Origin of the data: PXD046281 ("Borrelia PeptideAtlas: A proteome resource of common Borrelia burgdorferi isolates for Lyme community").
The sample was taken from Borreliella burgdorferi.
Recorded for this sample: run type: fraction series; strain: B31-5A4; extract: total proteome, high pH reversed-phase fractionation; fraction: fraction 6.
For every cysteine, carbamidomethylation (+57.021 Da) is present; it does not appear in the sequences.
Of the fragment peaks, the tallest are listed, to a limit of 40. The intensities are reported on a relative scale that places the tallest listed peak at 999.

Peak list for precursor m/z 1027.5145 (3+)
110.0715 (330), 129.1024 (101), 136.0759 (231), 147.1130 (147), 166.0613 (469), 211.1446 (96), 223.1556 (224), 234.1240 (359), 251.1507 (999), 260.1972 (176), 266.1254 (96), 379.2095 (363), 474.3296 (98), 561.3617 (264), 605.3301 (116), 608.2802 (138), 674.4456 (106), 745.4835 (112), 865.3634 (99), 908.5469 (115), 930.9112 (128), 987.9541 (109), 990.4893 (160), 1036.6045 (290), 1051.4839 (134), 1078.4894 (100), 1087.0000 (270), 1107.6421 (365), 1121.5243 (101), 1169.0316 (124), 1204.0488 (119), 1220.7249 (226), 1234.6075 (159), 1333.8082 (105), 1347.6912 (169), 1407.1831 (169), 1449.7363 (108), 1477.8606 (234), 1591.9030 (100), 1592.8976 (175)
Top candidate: IHQNN(deam)GLDTENNHN(deam)GSLLAGAYAISTLIK [65%]; alternatively IHQNN(deam)GLDTEN(deam)NHNGSLLAGAYAISTLIK [10%]; alternatively IHQNN(deam)GLDTENN(deam)HNGSLLAGAYAISTLIK [10%]; alternatively IHQN(deam)NGLDTENNHN(deam)GSLLAGAYAISTLIK [5%]
Precursor neutral mass: 3079.522 Da
Peaks accounted for, assuming the first:
ion	m/z
y1 +K	147.1130
y2 +I	260.1972
y4 +TL	474.3296
y5 +S	561.3617
y6 +I	674.4456
y7 +A	745.4835
y8 +Y	908.5469
y10 +GA	1036.6045
y11 +A	1107.6421
y12 +L	1220.7249
y13 +L	1333.8082
y15 +GS	1477.8606
y16 +N(deam)	1592.8976
b2 +IH	251.1507
b3 +Q	379.2095
b5 +NN(deam)	608.2802
b17^2	930.9112
b20^2 +LAG	1051.4839
b21^2 +A	1087.0000
b23^2 +YA	1204.0488
y1-H2O	129.1024
y27-NH3^2	1407.1831
b16-H2O^2	865.3634
b21-NH3^2	1078.4894
a2	223.1556
internal-HQ	266.1254
imm(H)	110.0715
imm(Y)	136.0759